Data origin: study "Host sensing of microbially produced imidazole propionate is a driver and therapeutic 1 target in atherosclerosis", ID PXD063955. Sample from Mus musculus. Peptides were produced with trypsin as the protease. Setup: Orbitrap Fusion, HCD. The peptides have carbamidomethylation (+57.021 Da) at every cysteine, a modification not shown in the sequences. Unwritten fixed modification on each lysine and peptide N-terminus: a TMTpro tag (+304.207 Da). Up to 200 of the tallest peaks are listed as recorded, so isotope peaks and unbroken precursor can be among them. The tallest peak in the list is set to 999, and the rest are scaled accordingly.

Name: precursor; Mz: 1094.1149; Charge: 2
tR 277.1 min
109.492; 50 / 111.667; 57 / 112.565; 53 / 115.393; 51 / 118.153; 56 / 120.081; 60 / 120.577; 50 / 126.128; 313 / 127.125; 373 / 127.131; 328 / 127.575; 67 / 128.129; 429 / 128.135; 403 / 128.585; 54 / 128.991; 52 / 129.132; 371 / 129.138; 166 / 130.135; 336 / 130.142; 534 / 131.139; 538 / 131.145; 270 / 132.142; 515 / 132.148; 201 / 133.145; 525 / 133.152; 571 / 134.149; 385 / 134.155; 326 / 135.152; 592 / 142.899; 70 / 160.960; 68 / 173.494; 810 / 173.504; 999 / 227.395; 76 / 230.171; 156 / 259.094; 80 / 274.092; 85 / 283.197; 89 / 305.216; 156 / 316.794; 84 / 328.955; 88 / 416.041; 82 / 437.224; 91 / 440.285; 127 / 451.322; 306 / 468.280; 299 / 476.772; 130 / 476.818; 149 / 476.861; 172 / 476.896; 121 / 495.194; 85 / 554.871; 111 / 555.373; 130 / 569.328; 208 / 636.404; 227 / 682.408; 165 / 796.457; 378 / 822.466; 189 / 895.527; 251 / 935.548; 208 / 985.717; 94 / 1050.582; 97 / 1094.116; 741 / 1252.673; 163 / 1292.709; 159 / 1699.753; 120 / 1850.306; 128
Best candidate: YTLNVLEDLGEGQK, secure
Chemical formula: C85[13C]14H161N19[15N]4O31
Calculated mass: 2186.2080 Da
Explained intensity: 70%
Protein: Plastin-3 (Pls3, Q99K51)
Protein positions: 505-518
Taxon: Mus musculus
Neutral mass: 2186.215 Da
Residues whose order the peaks leave open: L6-E7, G10-E11, G12-Q13
Explained peaks:
| m/z | ion |
|---|---|
| 1094.116 | prec++ |
| 135.152 | reporter ion |
| 133.152 | reporter ion |
| 131.139 | reporter ion |
| 130.142 | reporter ion |
| 133.145 | reporter ion |
| 132.142 | reporter ion |
| 128.129 | reporter ion |
| 128.135 | reporter ion |
| 134.149 | reporter ion |
| 796.457 | b_4 |
| 127.125 | reporter ion |
| 129.132 | reporter ion |
| 130.135 | reporter ion |
| 127.131 | reporter ion |
| 134.155 | reporter ion |
| 126.128 | reporter ion |
| 451.322 | y_1 |
| 468.280 | b_1 |
| 131.145 | reporter ion |
| 895.527 | b_5 |
| 636.404 | y_3 |
| 935.548 | y_6 |
| 569.328 | b_2 |
| 132.148 | reporter ion |
| 822.466 | y_5 |
| 129.138 | reporter ion |
| 682.408 | b_3 |
| 1252.673 | b_8 |
| 1292.709 | y_9 |
| 305.216 | cleaved tag |
| 440.285 | a_1 |
| 1050.582 | y_7 |